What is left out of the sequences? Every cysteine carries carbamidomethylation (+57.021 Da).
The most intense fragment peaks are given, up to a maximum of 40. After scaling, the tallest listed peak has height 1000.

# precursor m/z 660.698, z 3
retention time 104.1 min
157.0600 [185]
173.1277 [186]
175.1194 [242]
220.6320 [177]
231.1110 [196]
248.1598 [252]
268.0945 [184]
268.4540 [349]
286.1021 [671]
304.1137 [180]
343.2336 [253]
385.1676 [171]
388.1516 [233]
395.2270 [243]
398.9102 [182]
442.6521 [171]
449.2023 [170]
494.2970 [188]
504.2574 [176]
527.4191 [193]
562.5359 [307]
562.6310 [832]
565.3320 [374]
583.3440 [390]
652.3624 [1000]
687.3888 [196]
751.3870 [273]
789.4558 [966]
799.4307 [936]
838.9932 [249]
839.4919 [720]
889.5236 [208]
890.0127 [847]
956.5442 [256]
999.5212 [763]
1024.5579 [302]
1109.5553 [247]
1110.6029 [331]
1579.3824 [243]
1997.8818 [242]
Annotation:
ion	m/z
y6	652.36
y14^2+	789.46
y7	799.43
y9	999.52
b3-H2O	286.10
y5	565.33
b10	1110.60
y2	248.16
y15^2+	838.99
y3	395.23
y16^2+	889.52
y4	494.30
b3	304.11
b4-H2O	385.17
Leading candidate: DSTVLRLPVEAFSAVFTK - 99%
Calculated mass: 1979.0728 Da | Explained intensity: 46% | Cleavages seen: 11 of 17 | From protein: Patatin-like phospholipase domain-containing protein 6 (PNPLA6, Q8IY17) | Observed mass: 1979.072 Da | Order not shown by the fragments: D1-S2, L5-V9, T17-K18

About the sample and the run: Sample: Homo sapiens. The sample: strain: NB4; material: cells; medium: RPMI-1640; method: label-free nanoLC-MS/MS, Q Exactive, Top10 HCD. Proteolytic enzyme: trypsin. The experiment used HCD for fragmentation.